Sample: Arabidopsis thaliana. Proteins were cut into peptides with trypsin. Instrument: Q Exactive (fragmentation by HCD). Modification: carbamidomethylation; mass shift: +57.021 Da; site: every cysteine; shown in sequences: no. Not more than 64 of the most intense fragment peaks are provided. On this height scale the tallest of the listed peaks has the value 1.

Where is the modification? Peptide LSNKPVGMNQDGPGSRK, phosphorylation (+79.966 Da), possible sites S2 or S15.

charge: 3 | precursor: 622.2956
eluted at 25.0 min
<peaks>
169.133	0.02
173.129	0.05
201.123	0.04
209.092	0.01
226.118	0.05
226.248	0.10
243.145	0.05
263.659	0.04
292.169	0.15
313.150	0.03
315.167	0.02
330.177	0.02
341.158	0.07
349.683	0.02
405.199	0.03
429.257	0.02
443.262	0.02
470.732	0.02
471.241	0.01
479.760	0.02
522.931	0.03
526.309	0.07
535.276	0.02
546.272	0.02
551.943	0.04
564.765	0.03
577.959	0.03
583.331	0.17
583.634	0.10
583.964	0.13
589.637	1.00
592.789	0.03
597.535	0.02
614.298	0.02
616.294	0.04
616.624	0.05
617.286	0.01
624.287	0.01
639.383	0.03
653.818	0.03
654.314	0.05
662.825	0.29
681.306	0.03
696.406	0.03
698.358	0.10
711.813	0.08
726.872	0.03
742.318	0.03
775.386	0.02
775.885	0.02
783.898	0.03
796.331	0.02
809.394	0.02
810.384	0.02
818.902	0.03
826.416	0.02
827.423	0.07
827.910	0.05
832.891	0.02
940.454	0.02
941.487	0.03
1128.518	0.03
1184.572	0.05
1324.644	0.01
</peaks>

Site = S15; peptide = LSNKPVGMNQDGPGS[Phospho]RK. For y(6)++ at 341.158, y(13)++ at 711.813 and b(11) at 1184.572, S15 gives a match and placement on S2 gives none.

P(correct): 99%
What each peak is: 173.129 (a(2)), 201.123 (b(2)), 243.145 (internal-NK), 263.659 (y(5)-H3PO4++), 292.169 (y(6)-H3PO4++), 315.167 (b(3)), 330.177 (internal-SNK), 341.158 (y(6)++), 349.683 (y(7)-H3PO4++), 429.257 (y(4)-H3PO4), 443.262 (b(4)), 470.732 (y(9)-H3PO4++), 526.309 (y(5)-H3PO4), 535.276 (b(10)++), 564.765 (y(11)-H3PO4++), 583.331 (y(6)-H3PO4), 589.637 (p-H3PO4+++), 592.789 (b(11)++), 614.298 (y(12)-H3PO4++), 616.294 (p-H2O+++), 616.624 (p-NH3+++), 624.287 (y(5)), 639.383 (b(6)), 662.825 (y(13)-H3PO4++), 681.306 (y(6)), 696.406 (b(7)), 698.358 (y(7)-H3PO4), 711.813 (y(13)++), 726.872 (y(14)-H3PO4++), 783.898 (y(15)-H3PO4++), 796.331 (y(7)), 826.416 (y(8)-H3PO4), 832.891 (y(15)++), 940.454 (y(9)-H3PO4), 941.487 (b(9)), 1128.518 (y(11)-H3PO4), 1184.572 (b(11)), 1324.644 (y(13)-H3PO4)